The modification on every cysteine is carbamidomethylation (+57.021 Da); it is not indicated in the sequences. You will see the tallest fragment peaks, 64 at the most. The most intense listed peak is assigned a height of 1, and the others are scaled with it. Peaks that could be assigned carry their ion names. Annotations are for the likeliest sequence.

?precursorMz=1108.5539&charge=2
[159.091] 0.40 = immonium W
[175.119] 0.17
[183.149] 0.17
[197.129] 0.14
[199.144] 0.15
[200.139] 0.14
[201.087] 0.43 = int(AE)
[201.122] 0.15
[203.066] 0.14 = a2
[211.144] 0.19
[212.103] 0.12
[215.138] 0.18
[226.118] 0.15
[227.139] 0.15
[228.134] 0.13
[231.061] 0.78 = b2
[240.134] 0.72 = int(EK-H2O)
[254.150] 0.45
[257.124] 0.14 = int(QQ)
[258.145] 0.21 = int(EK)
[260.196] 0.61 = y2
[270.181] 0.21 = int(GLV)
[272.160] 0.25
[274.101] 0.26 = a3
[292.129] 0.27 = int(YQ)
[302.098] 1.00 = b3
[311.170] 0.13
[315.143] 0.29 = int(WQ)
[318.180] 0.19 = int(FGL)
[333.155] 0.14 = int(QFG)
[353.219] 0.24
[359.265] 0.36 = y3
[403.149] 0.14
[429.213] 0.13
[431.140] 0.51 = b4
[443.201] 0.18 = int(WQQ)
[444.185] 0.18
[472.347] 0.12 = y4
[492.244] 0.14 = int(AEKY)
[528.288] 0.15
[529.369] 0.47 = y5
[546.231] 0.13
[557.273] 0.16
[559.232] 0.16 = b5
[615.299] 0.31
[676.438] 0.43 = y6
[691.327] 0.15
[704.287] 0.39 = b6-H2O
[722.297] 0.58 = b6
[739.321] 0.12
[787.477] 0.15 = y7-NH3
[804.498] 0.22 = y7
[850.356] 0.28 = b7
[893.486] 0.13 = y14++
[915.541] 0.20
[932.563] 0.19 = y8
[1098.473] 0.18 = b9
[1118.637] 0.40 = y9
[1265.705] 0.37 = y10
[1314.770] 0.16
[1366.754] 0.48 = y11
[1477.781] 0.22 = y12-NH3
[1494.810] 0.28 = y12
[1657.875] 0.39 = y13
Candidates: {"DDAEKYQTFWQQFGLVLK": "near certain"}
Chemical formula: C104H150N24O30
Precursor error: -0.8 ppm
Bond coverage: 15 of 17
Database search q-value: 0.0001
Source protein: Chaperone protein HtpG (htpG, P0A6Z5)
Species: Escherichia coli
Stretches of unproven order: L17-K18

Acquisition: Sample organism: Escherichia coli. The digesting enzyme was trypsin. MS instrument: Q Exactive | fragmentation: HCD.